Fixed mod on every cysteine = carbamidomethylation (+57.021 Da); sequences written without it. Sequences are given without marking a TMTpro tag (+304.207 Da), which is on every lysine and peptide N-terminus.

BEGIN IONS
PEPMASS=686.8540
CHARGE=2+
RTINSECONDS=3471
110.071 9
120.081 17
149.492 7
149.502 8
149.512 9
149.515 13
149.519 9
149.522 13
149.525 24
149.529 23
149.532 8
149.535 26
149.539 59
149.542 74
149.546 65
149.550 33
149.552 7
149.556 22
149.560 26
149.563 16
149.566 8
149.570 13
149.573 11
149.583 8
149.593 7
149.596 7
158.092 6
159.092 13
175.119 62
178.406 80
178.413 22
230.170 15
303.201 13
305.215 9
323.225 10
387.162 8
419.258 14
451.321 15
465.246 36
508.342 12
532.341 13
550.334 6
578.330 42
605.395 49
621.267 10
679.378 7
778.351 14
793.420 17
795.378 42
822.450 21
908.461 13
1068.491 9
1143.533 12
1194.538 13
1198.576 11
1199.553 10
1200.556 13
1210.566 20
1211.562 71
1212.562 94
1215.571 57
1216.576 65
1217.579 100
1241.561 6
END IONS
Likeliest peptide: CLPFFNDR [0.95]
Mods: only the fixed ones; Theoretical neutral mass: 1371.6930 Da; Error: +0.3 ppm; Backbone bonds with an ion: 4 of 7; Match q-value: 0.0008; From protein: Laminin subunit gamma-1 (LAMC1, P11047); Residues: 319-326; Taxon: Homo sapiens; Neutral mass: 1371.693 Da; Residues whose order the peaks leave open: P3-F4, F5-D7
What each peak is: {"175.119": "y1 +R", "795.378": "y6", "908.461": "y7 +L", "465.246": "b1 +C", "578.330": "b2 +L", "822.450": "b4 +PF", "158.092": "y1-NH3", "387.162": "y3-NH3", "778.351": "y6-NH3", "550.334": "a2", "120.081": "imm F", "305.215": "intact tag"}

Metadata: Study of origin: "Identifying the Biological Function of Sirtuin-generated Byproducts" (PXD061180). Derived from Homo sapiens. Experimental condition: strain: HCT116; material: cell lysate; extract: soluble fraction after 48-58 °C heat gradient; multiplexed treatments: water control, O-acetyl-ADP-ribose, ADP-ribose, nicotinamide, NAD, AMP (1 mM each). Cleaved with trypsin. Acquisition: HCD on Orbitrap Fusion Lumos.